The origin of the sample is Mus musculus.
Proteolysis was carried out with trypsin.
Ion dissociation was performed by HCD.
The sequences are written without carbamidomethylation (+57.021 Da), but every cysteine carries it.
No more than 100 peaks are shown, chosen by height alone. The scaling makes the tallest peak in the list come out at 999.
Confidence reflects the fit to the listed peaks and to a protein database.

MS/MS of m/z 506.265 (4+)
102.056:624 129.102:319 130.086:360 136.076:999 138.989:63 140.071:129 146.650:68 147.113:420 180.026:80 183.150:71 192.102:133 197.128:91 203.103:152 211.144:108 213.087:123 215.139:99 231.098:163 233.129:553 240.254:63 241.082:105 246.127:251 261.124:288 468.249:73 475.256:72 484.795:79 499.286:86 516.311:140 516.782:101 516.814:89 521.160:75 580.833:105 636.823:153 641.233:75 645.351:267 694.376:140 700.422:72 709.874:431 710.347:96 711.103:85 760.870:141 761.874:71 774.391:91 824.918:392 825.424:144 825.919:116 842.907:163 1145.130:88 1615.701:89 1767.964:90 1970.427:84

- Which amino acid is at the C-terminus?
  K (lysine).

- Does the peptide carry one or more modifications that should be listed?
  No, nothing to report.

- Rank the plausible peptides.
  LPYTEEEEQLSRRIMK [99%]

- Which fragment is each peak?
  102.056 is imm(E); 129.102 is y1-H2O; 130.086 is y1-NH3; 136.076 is imm(Y); 147.113 is y1; 183.150 is a2; 203.103 is int TE-CO; 211.144 is b2; 213.087 is int TE-H2O; 231.098 is int TE; 261.124 is y2-NH3; 475.256 is b4; 516.311 is y8++; 516.814 is y8++ isotope; 580.833 is y9++; 645.351 is y10++; 709.874 is y11++; 774.391 is y12++; 824.918 is y13++; 825.424 is y13++ isotope; 825.919 is y13++ 2nd isotope

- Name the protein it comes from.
  Pyrethroid hydrolase Ces2e (Ces2e, Q8BK48), residues 474 to 489.